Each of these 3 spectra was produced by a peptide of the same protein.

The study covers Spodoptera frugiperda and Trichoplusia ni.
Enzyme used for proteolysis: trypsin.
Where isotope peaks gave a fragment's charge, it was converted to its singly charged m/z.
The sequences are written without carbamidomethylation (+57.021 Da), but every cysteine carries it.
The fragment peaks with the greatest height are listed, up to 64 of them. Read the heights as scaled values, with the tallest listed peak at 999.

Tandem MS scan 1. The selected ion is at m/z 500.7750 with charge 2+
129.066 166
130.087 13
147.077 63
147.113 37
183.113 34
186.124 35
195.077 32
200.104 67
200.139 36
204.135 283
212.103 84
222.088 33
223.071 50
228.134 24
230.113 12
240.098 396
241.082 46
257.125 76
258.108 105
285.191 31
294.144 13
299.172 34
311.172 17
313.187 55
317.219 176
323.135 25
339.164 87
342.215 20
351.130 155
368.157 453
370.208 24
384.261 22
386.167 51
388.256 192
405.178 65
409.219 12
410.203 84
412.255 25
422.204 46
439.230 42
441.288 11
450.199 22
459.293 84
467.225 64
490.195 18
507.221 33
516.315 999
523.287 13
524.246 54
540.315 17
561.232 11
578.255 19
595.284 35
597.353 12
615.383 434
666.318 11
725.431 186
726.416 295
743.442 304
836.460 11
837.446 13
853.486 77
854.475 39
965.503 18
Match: EQQVGAALGK
Chance of being right: 99%
Alternative assignments: none close
Fragment annotation: [(516.315, "y6+"), (368.157, "b3-H2O+"), (615.383, "y7+"), (240.098, "b2-H2O+"), (743.442, "y8+"), (726.416, "y8-NH3+"), (204.135, "y2+"), (388.256, "y4+"), (317.219, "y3+"), (129.066, "internal GA"), (258.108, "b2+"), (459.293, "y5+"), (257.125, "internal QQ"), (200.104, "internal GAA"), (467.225, "b4-H2O+"), (313.187, "internal GAAL"), (524.246, "b5-H2O+"), (386.167, "b3+"), (241.082, "b2-NH3+"), (854.475, "y9-NH3+"), (147.113, "y1+"), (200.139, "internal QV-CO"), (186.124, "y2-H2O+"), (595.284, "b6-H2O+"), (299.172, "internal VGAA"), (228.134, "internal QV"), (130.087, "y1-NH3+"), (230.113, "a2+"), (666.318, "b7-H2O+")]

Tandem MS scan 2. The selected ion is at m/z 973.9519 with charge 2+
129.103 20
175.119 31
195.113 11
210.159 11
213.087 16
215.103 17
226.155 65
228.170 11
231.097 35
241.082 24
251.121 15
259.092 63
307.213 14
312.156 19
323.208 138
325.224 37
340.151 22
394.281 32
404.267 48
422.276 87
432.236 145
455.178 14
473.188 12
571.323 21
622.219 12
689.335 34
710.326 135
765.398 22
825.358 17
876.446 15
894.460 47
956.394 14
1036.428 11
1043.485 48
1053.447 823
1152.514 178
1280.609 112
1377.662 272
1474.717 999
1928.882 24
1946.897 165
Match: EEVDPPKVPMDYDWAR
Chance of being right: 99%
Alternative assignments: none close
Fragment annotation: [(1474.717, "y12+"), (1053.447, "y8+"), (1377.662, "y11+"), (1152.514, "y9+"), (1946.897, "precursor+"), (432.236, "y3+"), (323.208, "internal PPK"), (710.326, "y5+"), (1280.609, "y10+"), (422.276, "internal PPKV"), (226.155, "internal PK"), (259.092, "b2+"), (894.460, "b8+"), (325.224, "internal PKV"), (231.097, "a2+"), (689.335, "y11++"), (175.119, "y1+"), (241.082, "b2-H2O+"), (340.151, "b3-H2O+"), (312.156, "internal VDP"), (825.358, "y6+"), (215.103, "internal VD"), (213.087, "internal DP"), (876.446, "b8-H2O+"), (956.394, "y7+"), (455.178, "b4-H2O+"), (473.188, "b4+"), (622.219, "internal PMDYD"), (195.113, "internal PP"), (1036.428, "y8-NH3+"), (228.170, "internal KV")]

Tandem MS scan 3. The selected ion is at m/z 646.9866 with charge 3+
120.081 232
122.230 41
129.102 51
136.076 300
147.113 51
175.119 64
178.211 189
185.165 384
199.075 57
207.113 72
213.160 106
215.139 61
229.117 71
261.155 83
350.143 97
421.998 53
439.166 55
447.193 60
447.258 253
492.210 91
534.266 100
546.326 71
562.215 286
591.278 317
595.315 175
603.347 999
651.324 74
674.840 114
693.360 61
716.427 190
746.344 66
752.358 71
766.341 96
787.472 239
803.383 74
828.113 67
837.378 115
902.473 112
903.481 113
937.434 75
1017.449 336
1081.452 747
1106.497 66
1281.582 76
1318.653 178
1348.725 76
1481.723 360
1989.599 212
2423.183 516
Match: AYGAEVPDSFDALGVSVNK
Chance of being right: 99%
Alternative assignments: none close
Fragment annotation: [(603.347, "y6+"), (591.278, "b6+"), (136.076, "Imm-Y"), (562.215, "internal PDSFD"), (447.258, "y4+"), (787.472, "y8+"), (120.081, "Imm-F"), (716.427, "y7+"), (674.840, "y13++"), (492.210, "b5+"), (261.155, "y2+"), (207.113, "a2+"), (546.326, "y5+"), (147.113, "y1+"), (129.102, "y1-H2O+")]

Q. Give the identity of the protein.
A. ATP-citrate synthase (LOC113505697, A0A7E5WTZ2, Trichoplusia ni).

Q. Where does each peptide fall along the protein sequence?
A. EQQVGAALGK (91-100), AYGAEVPDSFDALGVSVNK (770-788), EEVDPPKVPMDYDWAR (803-818).

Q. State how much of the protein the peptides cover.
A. 4% of the sequence (45 out of 1087 residues).